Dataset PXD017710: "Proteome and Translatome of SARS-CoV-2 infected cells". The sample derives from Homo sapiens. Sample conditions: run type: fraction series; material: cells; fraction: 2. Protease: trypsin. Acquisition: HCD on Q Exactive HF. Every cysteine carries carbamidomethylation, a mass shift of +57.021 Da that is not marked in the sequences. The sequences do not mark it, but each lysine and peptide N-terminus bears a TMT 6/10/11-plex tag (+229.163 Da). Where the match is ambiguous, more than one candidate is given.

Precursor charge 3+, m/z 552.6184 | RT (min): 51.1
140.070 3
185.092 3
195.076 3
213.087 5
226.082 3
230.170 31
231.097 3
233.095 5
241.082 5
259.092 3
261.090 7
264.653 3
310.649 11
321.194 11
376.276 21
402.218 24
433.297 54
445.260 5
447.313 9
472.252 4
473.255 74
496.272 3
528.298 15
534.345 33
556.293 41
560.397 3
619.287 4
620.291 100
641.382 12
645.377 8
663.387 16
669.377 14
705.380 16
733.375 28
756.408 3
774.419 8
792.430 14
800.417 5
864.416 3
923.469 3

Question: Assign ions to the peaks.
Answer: {"376.276": "y1 +K", "433.297": "y2 +G", "534.345": "y3 +T", "663.387": "y4 +E", "792.430": "y5 +E", "923.469": "y6 +M", "402.218": "b2 +GD", "473.255": "b3 +A", "620.291": "b4 +M(ox)", "733.375": "b5 +I", "864.416": "b6 +M", "645.377": "y4-H2O", "774.419": "y5-H2O", "556.293": "b4-CH4SO", "669.377": "b5-CH4SO", "800.417": "b6-CH4SO", "445.260": "a3", "705.380": "a5", "213.087": "int. ET-H2O", "231.097": "int. ET", "233.095": "int. ME-CO", "241.082": "int. EE-H2O", "259.092": "int. EE", "261.090": "int. ME", "230.170": "whole tag"}

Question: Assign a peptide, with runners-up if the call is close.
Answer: GDAM(ox)IMEETGK
Match confidence: almost certain

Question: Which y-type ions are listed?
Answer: y1, y2, y3, y4, y5 and y6.

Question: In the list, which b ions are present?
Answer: b2, b3, b4, b5 and b6.